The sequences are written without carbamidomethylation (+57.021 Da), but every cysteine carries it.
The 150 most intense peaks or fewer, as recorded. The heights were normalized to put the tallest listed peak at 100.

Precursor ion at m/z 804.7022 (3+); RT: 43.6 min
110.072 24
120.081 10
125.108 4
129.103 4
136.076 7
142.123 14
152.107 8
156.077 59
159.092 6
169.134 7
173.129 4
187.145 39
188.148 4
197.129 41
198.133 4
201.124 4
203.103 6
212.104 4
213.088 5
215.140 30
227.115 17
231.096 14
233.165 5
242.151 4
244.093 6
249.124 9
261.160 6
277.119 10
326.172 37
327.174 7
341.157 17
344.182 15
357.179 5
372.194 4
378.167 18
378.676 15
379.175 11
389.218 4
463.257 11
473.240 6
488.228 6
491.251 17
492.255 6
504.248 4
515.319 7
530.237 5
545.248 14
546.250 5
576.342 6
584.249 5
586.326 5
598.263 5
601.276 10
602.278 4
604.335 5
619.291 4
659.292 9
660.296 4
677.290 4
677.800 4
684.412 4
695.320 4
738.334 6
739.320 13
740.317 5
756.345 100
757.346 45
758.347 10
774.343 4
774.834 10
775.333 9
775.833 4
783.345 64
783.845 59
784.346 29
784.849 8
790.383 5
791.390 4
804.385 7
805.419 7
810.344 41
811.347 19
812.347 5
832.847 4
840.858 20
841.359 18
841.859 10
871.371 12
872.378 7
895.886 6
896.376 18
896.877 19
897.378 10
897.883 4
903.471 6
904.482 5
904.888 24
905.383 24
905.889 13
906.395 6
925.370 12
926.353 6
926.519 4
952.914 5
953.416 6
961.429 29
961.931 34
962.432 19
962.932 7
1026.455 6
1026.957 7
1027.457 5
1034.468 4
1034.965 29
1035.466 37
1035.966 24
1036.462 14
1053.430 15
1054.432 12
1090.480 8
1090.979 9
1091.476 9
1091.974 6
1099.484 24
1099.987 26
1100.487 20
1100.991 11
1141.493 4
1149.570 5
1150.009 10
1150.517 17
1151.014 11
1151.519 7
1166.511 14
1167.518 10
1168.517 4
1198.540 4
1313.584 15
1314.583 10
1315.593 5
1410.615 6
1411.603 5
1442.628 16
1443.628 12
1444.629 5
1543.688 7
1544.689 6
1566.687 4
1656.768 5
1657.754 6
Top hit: LTEFLQDPDRYYDPNGFNAH [firm, 99%]
Monoisotopic mass: 2411.0818 Da
Share of listed intensity explained: 83%
Species: Homo sapiens
Neutral mass: 2411.085 Da
What each peak is:
110.072,imm(H)
120.081,imm(F)
136.076,imm(Y)
156.077,y1+
187.145,a2+
188.148,a2+ isotope
197.129,b2-H2O+
198.133,b2-H2O+ isotope
203.103,internal TE-CO
212.104,internal PN
213.088,internal DP
215.140,b2+
227.115,y2+
231.096,internal TE
233.165,internal FL-CO
242.151,internal LQ
244.093,internal QD
249.124,internal EF-CO
261.160,internal FL
277.119,internal EF
326.172,b3-H2O+
327.174,b3-H2O+ isotope
341.157,y3+
344.182,b3+
357.179,internal LQD
378.167,internal TEF
378.676,y7++
379.175,y7++ isotope
389.218,internal FLQ
463.257,a4+
473.240,b4-H2O+
488.228,y4+
491.251,b4+
492.255,b4+ isotope
504.248,internal FLQD
530.237,internal PNGFN
545.248,y5+
546.250,y5+ isotope
576.342,a5+
586.326,b5-H2O+
598.263,internal DRYY
601.276,internal PNGFNA
602.278,internal PNGFNA isotope
604.335,b5+
659.292,y6+
660.296,y6+ isotope
695.320,internal PDRYY
739.320,y7-NH3+
740.317,y7-NH3+ isotope
756.345,y7+
757.346,y7+ isotope
758.347,y7+ 2nd isotope
774.343,y13-H2O++
774.834,y13-NH3++
775.333,y13-NH3++ isotope
775.833,y13-NH3++ 2nd isotope
783.345,y13++
783.845,y13++ isotope
784.346,y13++ 2nd isotope
784.849,y13++ 3rd isotope
810.344,internal PDRYYD
811.347,internal PDRYYD isotope
812.347,internal PDRYYD 2nd isotope
840.858,y14++
841.359,y14++ isotope
841.859,y14++ 2nd isotope
871.371,y8+
872.378,y8+ isotope
895.886,y15-H2O++
896.376,y15-NH3++
896.877,y15-NH3++ isotope
897.378,y15-NH3++ 2nd isotope
897.883,y15-NH3++ 3rd isotope
904.888,y15++
905.383,y15++ isotope
905.889,y15++ 2nd isotope
906.395,y15++ 3rd isotope
952.914,y16-NH3++
953.416,y16-NH3++ isotope
961.429,y16++
961.931,y16++ isotope
962.432,y16++ 2nd isotope
962.932,y16++ 3rd isotope
1026.455,y17-NH3++
1026.957,y17-NH3++ isotope
1027.457,y17-NH3++ 2nd isotope
1034.965,y17++
1035.466,y17++ isotope
1035.966,y17++ 2nd isotope
1036.462,y17++ 3rd isotope
1090.480,y18-H2O++
1090.979,y18-H2O++ isotope
1091.476,y18-H2O++ 2nd isotope
1091.974,y18-H2O++ 3rd isotope
1099.484,y18++
1099.987,y18++ isotope
1100.487,y18++ 2nd isotope
1100.991,y18++ 3rd isotope
1141.493,y19-NH3++
1150.009,y19++
1150.517,y19++ isotope
1151.014,y19++ 2nd isotope
1151.519,y19++ 3rd isotope
1656.768,b13+

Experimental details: Source species: Homo sapiens. How were the ions fragmented? By HCD.